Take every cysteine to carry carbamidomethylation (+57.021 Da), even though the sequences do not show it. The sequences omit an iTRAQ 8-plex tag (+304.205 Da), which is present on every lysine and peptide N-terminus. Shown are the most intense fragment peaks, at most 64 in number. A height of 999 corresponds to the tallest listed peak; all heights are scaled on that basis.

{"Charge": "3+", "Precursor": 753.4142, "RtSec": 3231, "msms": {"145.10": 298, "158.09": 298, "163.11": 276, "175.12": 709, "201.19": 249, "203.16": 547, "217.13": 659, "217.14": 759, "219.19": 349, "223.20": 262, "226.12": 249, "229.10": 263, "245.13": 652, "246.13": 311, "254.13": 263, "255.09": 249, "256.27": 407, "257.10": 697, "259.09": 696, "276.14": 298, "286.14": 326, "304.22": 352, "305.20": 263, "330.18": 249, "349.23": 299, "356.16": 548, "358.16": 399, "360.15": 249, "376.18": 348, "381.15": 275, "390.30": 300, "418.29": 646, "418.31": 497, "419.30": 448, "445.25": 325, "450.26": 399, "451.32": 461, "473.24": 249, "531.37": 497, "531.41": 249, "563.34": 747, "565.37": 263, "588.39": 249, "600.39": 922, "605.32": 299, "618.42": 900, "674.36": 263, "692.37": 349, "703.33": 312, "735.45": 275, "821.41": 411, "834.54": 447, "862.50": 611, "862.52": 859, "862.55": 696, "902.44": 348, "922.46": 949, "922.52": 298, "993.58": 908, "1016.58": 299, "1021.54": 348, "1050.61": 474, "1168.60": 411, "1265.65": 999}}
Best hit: LLSPFMPFVTEELFQR
Conf.: firm, 99%
Molecular formula: C100[13C]7H164N23[15N]O27S
Calculated monoisotopic mass: 2257.2124 Da
Explained intensity: 34%
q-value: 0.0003
From protein: Valine--tRNA ligase (VARS1, A0ABI7Y7N7)
Location: 1060-1075
Taxon: Felis catus
Neutral mass: 2257.221 Da
Order taken from the database: L2-S3, P4-F5, L13-Q15
Annotated peaks: 1265.65: y(10); 922.46: y(7); 993.58: b(6); 618.42: b(3); 862.52: b(5); 563.34: y(4); 175.12: y(1); 418.29: b(1); 834.54: a(5); 821.41: y(6); 1168.60: y(9); 692.37: y(5); 1021.54: y(8); 703.33: int(PFVTEE); 390.30: a(1); 674.36: y(5)-H2O

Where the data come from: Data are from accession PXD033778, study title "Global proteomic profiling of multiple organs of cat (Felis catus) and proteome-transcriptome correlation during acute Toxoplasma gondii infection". The biological material was derived from Felis catus. Conditions of this sample: time: 7 days post-infection. enzyme=trypsin. Instrument for these spectra: TripleTOF 5600.